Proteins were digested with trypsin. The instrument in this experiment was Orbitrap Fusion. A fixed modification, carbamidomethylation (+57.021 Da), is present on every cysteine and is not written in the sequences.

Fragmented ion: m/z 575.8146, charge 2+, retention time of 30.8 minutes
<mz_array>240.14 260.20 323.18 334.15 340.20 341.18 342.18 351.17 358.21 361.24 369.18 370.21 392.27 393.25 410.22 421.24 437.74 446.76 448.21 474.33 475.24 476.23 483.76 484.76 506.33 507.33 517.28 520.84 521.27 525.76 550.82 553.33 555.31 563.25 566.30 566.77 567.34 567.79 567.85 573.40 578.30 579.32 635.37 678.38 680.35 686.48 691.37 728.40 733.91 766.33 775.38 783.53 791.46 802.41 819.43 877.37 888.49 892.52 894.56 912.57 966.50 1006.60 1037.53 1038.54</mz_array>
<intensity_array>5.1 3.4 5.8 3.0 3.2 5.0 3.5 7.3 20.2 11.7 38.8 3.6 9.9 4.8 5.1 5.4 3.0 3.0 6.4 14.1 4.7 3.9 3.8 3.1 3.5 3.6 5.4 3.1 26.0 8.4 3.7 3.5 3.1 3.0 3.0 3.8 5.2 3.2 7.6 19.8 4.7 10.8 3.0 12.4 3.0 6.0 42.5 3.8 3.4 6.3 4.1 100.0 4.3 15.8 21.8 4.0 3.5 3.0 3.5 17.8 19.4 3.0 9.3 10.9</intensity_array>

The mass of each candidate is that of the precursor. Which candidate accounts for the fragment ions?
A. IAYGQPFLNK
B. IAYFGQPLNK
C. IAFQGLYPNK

C, sequence IAFQGLYPNK.

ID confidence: 0.99
Interpreted peaks:
340.20: y3-H2O
341.18: y3-NH3
358.21: y3
410.22: y7++
475.24: y8-NH3++
517.28: b5
521.27: y4
691.37: y6
802.41: y7-NH3
819.43: y7
966.50: y8
1037.53: y9
1038.54: y9 13C